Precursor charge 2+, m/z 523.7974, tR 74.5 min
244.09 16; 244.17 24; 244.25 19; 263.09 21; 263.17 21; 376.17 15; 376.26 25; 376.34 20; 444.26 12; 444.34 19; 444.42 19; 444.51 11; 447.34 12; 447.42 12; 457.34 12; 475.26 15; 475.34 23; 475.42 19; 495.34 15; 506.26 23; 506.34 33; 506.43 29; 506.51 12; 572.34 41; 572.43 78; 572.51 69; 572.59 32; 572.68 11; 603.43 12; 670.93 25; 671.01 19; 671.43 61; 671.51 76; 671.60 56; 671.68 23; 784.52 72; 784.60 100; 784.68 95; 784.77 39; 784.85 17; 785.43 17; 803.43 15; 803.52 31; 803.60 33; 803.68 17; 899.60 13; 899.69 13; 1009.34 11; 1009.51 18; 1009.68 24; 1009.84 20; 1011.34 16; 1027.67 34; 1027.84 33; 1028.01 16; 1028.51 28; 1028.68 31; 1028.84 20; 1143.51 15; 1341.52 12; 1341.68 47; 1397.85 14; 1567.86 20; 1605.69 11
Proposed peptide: FDLVQSLPK 90%
Modified residues: none
Elemental formula: C49H79N11O14
Calculated mass: 1045.5808 Da
Mass error: -0.5 ppm
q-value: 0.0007
Neutral mass: 1045.580 Da
Marked peaks: 784.60 y7; 572.43 y5; 671.51 y6; 803.60 b7; 376.26 b3; 244.17 y2; 475.34 b4; 263.17 b2; 444.34 y4; 899.60 y8; 603.43 b5; 447.34 a4; 457.34 b4-18

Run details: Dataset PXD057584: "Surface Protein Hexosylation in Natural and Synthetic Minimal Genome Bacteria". Species listed for the study: Mycoplasmoides genitalium G37 and Mycoplasma mycoides subsp. capri str. GM12. Proteins were digested with trypsin. Instrument of acquisition: LTQ Orbitrap Velos Pro. Fragment tolerance: 0.5 m/z.